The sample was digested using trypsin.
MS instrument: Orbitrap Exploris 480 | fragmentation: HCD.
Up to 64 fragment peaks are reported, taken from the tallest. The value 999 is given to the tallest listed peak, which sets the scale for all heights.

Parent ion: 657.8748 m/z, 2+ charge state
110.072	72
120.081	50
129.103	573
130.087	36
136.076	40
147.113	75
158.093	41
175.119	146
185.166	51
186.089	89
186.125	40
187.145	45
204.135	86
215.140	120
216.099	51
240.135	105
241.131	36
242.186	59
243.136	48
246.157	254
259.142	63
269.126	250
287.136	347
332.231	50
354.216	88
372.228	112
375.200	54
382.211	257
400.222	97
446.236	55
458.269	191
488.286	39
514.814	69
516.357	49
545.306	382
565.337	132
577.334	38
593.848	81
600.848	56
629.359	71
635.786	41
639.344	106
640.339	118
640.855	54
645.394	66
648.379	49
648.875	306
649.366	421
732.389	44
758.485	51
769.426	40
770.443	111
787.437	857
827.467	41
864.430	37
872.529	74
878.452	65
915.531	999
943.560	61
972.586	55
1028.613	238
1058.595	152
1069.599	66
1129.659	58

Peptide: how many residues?
13 residues long.

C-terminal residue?
Arginine [R].

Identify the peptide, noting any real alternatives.
* GGATIKEIGIEAR - confident, 99%

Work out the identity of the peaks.
915.531 is y8; 787.437 is y7; 649.366 is precursor-NH3++; 545.306 is y5; 287.136 is b4; 648.875 is precursor-H2O++; 382.211 is b5-H2O; 246.157 is y2; 269.126 is b4-H2O; 1028.613 is y9; 458.269 is y8++; 175.119 is y1; 565.337 is y10++; 215.140 is internal-TI; 640.339 is b7-NH3; 372.228 is a5; 770.443 is b8; 639.344 is b7-H2O; 400.222 is b5; 186.089 is b3; 629.359 is y12++; 514.814 is y9++; 1069.599 is b11; 259.142 is a4; 242.186 is internal-IK; 1129.659 is y10; 600.848 is y11++; 375.200 is y3; 243.136 is internal-EI; 187.145 is internal-TI-CO; 827.467 is b9; 158.093 is a3; 769.426 is y7-H2O; 488.286 is y4

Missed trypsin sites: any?
Yes, 1; the enzyme did not cut after K6.

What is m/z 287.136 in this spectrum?
Ion b4 is the peak at m/z 287.136: the first 4 residues (GGAT), charge 1+.

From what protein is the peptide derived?
GTPase Era (era, Q72G11, Nitratidesulfovibrio vulgaris), residues 257 to 269.

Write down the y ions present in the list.
y1, y2, y3, y4, y5, y7, y8, y9, y10, y11 and y12.